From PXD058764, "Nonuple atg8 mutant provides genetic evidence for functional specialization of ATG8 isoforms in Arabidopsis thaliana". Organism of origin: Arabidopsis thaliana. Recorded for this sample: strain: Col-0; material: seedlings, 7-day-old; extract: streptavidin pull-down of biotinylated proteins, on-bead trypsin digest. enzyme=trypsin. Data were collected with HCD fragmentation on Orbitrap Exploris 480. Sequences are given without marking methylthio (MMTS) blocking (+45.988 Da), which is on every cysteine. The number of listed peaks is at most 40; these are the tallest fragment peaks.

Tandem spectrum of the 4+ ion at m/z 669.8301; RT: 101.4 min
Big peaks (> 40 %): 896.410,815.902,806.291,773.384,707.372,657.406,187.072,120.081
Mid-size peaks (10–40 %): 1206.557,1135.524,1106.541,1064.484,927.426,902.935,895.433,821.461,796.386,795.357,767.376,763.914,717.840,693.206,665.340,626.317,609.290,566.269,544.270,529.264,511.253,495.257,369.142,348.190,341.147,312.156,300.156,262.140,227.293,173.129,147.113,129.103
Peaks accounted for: y1 (147.11); y4 (348.19); y5 (495.26); y8 (796.39); y9 (927.43); y10 (1064.48); y11 (1135.52); y12 (1206.56); y14²⁺ (717.84); y15²⁺ (767.38); y16²⁺ (815.90); y16³⁺ (544.27); y18²⁺ (902.94); b5 (529.26); b6 (626.32); b7 (773.38); y1-H2O (129.10); b5-H2O (511.25); b6-NH3 (609.29); int DLA (300.16); int PVD (312.16); immonium F (120.08)
Matches:
#1 KIDGDPFVSSPVDLAAHMDSVFGSGK (prob. 99%)
Formula: C118H182N30O39S; Monoisotopic mass: 2675.2901 Da; Precursor error: +0.4 ppm; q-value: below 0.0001; Observed mass: 2675.291 Da; Stretches of unproven order: K1-D5, D13-L14, D19-V21, G23-G25